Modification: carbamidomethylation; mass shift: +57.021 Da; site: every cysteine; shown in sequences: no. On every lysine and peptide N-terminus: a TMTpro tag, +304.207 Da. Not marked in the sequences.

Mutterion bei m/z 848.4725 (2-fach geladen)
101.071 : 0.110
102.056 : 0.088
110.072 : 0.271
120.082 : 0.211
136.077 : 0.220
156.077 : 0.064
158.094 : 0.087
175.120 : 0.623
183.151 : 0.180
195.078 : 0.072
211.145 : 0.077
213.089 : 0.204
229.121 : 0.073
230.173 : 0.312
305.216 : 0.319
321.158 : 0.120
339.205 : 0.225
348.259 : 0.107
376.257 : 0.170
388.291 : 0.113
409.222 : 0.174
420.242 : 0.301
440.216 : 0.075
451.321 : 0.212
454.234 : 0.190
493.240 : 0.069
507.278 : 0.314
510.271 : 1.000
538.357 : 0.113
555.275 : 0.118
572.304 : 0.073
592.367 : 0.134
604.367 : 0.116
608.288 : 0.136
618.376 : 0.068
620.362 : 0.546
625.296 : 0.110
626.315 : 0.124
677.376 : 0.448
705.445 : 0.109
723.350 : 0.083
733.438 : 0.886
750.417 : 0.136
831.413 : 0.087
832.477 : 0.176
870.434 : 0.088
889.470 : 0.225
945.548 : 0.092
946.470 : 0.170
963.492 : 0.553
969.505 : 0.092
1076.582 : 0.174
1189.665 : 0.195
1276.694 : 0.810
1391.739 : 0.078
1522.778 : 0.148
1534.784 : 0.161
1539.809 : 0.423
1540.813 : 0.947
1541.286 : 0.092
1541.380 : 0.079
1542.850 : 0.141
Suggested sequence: DSLLPLQDTAYR (99%)
Elemental formula: C69[13C]7H123N17[15N]2O24 | Calculated monoisotopic mass: 1694.9164 Da | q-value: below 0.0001 | From protein: Transcription factor Gibbin (Ahdc1, Q6PAL7) | Residues: 1545-1556 | Protein's organism: Mus musculus
Ions assigned: y1 at 175.120; y3 at 409.222; y4 at 510.271; y5 at 625.296; y8 at 963.492; y9 at 1076.582; y10 at 1189.665; y11 at 1276.694; b1 at 420.242; b2 at 507.278; b3 at 620.362; b4 at 733.438; y1-17 at 158.094; y2-17 at 321.158; y4-17 at 493.240; y8-17 at 946.470; a3 at 592.367; internal LP-28 at 183.151; internal LP at 211.145; internal PLQ at 339.205; internal PLQD at 454.234; internal PLQDTA at 626.315; imm. Q at 101.071; imm. Y at 136.077; intact tag at 305.216

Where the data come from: Sample source (organism): Mus musculus. Conditions of this sample: material: medial prefrontal cortex. Peptides were generated by digestion with trypsin. Instrument = Orbitrap Fusion Lumos.